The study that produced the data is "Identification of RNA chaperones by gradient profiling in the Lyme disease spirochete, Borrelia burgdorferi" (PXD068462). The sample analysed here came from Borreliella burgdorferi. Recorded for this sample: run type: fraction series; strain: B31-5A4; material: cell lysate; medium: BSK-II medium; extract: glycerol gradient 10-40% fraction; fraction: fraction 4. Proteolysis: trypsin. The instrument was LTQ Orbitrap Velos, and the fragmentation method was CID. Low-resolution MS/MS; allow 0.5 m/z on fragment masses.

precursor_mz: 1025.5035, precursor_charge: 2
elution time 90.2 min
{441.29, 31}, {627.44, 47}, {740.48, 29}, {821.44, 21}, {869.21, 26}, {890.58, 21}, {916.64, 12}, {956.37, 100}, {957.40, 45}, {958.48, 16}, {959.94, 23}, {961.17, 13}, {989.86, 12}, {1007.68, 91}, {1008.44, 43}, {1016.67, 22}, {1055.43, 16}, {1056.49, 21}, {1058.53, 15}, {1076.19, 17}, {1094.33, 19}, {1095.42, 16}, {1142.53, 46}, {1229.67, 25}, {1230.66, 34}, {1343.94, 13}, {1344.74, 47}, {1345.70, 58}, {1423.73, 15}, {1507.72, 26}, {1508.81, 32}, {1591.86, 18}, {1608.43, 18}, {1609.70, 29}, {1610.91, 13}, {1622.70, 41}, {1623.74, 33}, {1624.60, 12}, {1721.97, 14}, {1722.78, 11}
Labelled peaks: [(441.29, "y3 +FFK"), (627.44, "y5 +SV"), (740.48, "y6 +L"), (869.21, "y7 +E"), (956.37, "y8 +S"), (1055.43, "y9 +V"), (1142.53, "y10 +S"), (1229.67, "y11 +S"), (1344.74, "y12 +D"), (1507.72, "y13 +Y"), (1622.70, "y14 +D"), (1721.97, "y15 +V"), (821.44, "b7"), (1094.33, "b10 +SSV"), (1423.73, "b13 +SEL"), (1609.70, "b15 +SV"), (916.64, "y16-18^2+"), (959.94, "y17-18^2+"), (890.58, "b8-18"), (1591.86, "b15-18"), (1016.67, "p-18^2+"), (957.40, "y8 13C"), (1095.42, "b10 13C"), (1623.74, "y14 13C"), (1722.78, "y15 13C")]
Match: ISQVDYDSSVSELSVFFK - very strong, 99%
Mods: none
Elemental formula: C93H140N20O32
Precursor error: -0.9 ppm
Intensity explained: 64%
Bonds covered: 12 of 17
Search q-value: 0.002
Neutral mass: 2048.992 Da
Residues the ladder does not order: I1-Q3, S14-V15, F16-K18